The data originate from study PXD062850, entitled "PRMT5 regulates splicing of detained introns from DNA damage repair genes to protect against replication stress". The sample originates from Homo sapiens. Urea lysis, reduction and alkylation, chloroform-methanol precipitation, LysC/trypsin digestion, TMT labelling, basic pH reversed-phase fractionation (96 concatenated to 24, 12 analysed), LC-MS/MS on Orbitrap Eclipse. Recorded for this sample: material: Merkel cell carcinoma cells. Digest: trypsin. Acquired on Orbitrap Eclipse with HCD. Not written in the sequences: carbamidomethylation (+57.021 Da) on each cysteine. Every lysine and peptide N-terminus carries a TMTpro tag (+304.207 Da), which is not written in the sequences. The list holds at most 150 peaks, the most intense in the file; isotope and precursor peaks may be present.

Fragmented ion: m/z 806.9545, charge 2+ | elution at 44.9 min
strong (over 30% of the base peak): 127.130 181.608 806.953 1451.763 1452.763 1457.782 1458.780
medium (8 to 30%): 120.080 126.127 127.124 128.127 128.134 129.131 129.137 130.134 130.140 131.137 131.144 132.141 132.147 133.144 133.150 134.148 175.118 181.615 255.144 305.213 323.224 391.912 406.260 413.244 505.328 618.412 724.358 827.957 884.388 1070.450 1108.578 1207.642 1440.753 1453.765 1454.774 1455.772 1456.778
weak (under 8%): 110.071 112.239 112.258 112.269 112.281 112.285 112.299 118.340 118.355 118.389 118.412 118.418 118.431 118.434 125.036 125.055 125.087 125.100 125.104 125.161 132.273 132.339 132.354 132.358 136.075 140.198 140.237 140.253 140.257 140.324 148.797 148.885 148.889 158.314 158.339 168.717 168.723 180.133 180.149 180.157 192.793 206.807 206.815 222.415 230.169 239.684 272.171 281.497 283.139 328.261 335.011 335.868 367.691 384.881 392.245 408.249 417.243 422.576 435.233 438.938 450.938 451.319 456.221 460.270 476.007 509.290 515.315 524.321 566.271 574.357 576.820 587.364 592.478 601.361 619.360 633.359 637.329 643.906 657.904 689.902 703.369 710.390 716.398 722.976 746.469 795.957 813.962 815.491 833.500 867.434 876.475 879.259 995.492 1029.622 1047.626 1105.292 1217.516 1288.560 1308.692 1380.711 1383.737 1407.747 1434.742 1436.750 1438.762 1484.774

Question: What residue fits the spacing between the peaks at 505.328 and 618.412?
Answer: The gap amounts to 113.084; the matching residue is leucine or isoleucine (L/I) at residue mass 113.084.

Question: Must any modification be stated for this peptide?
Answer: No reportable modification.

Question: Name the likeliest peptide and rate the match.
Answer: TVIQSLTMYPR
Confidence: firm, 99%

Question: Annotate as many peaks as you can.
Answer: 126.127 = reporter | 127.124 = reporter | 127.130 = reporter | 128.127 = reporter | 128.134 = reporter | 129.131 = reporter | 129.137 = reporter | 130.134 = reporter | 130.140 = reporter | 131.137 = reporter | 131.144 = reporter | 132.141 = reporter | 132.147 = reporter | 133.144 = reporter | 133.150 = reporter | 134.148 = reporter | 136.075 = Imm-Y | 175.118 = y1 | 255.144 = y2-NH3 | 272.171 = y2 | 305.213 = tag ion | 406.260 = b1 | 435.233 = y3 | 505.328 = b2 | 566.271 = y4 | 618.412 = b3 | 746.469 = b4 | 806.953 = prec 2+ | 815.491 = b5-H2O | 833.500 = b5 | 867.434 = y7 | 995.492 = y8 | 1029.622 = b7-H2O | 1047.626 = b7 | 1108.578 = y9 | 1207.642 = y10

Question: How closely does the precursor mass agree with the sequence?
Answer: The calculated m/z equals 806.9562; accordingly, the error equals -2.1 ppm.

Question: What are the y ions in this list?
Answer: y1, y2, y3, y4, y7, y8, y9 and y10.

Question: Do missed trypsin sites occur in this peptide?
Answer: There are none.